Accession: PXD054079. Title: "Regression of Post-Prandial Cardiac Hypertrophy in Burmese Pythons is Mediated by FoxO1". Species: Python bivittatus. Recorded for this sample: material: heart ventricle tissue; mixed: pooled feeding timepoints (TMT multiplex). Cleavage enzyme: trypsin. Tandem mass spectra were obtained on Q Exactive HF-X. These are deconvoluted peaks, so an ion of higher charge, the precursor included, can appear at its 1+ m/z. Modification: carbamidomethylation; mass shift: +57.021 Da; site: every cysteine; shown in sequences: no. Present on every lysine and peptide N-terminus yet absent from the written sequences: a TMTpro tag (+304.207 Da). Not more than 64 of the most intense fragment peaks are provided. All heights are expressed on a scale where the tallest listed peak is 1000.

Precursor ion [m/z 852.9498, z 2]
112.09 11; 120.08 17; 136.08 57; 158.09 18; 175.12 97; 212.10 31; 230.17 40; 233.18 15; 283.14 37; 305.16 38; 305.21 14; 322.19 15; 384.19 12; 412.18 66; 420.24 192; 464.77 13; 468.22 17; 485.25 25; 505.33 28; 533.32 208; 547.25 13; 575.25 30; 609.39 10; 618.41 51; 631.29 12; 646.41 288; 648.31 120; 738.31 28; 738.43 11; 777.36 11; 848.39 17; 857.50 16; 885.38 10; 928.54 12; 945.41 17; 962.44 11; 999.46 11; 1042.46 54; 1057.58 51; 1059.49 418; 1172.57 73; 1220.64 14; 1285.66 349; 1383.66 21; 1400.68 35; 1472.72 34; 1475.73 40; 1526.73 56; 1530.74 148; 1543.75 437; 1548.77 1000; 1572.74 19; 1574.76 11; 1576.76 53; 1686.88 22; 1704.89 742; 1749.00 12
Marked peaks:
- imm(R-NH3), 112.09
- imm(F), 120.08
- imm(Y), 136.08
- y1-NH3, 158.09
- y1, 175.12
- internal PN, 212.10
- internal PNA, 283.14
- y2-NH3, 305.16
- intact tag, 305.21
- y2, 322.19
- internal PNAE, 412.18
- b1, 420.24
- y3-NH3, 468.22
- y3, 485.25
- a2, 505.33
- b2, 533.32
- internal PNAEY, 575.25
- a3, 618.41
- y4-NH3, 631.29
- b3, 646.41
- y4, 648.31
- internal PNAEYY, 738.31
- y5, 777.36
- y6, 848.39
- b5, 857.50
- b6, 928.54
- y7-NH3, 945.41
- y7, 962.44
- y8-NH3, 1042.46
- b7, 1057.58
- y8, 1059.49
- y9, 1172.57
- b8, 1220.64
- y10, 1285.66
- prec, 1704.89
Possible identities:
* DLIPNAEYYFR | 99%
PTMs: only the fixed ones
Molecular formula: C74[13C]7H118N16[15N]2O22
Calculated mass: 1703.8844 Da
Matched intensity: 61%
Bond coverage: 10 of 10
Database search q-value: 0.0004
Source protein: Titin (TTN, A0A9F5I8Y1)
Location: 13834-13844
Protein's organism: Python bivittatus
Observed mass: 1703.885 Da
Order not fixed by the main ion series: none